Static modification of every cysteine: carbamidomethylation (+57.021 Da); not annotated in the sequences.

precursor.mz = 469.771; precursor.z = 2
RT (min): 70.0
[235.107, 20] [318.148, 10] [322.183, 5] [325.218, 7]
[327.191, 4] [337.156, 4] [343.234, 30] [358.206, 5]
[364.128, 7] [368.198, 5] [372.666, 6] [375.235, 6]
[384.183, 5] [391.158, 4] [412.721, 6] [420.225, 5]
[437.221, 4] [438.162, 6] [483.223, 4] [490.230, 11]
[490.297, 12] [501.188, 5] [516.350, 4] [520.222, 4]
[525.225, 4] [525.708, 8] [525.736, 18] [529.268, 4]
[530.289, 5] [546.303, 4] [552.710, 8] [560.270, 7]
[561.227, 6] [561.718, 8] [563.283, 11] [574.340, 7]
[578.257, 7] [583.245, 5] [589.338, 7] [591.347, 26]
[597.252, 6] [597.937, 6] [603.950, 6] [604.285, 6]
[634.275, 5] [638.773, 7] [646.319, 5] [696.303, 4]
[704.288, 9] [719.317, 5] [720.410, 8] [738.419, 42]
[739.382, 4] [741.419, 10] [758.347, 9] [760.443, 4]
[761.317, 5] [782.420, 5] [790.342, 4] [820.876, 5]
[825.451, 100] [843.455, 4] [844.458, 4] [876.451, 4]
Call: LSFTFPVK
Match confidence: 99%
Chemical formula: C47H71N9O11
Calculated monoisotopic mass: 937.5273 Da
Order not fixed by the main ion series: T4-F5, P6-K8
Ion assignments:
825.451 → y7
738.419 → y6
343.234 → y3
591.347 → y5
720.410 → y6-H2O
483.223 → int(SFTF)

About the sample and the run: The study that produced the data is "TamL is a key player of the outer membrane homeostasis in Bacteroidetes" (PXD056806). Taxonomy: Flavobacterium johnsoniae. Conditions of this sample: medium: CYE medium. Peptides were generated by digestion with trypsin. MS used: timsTOF Pro.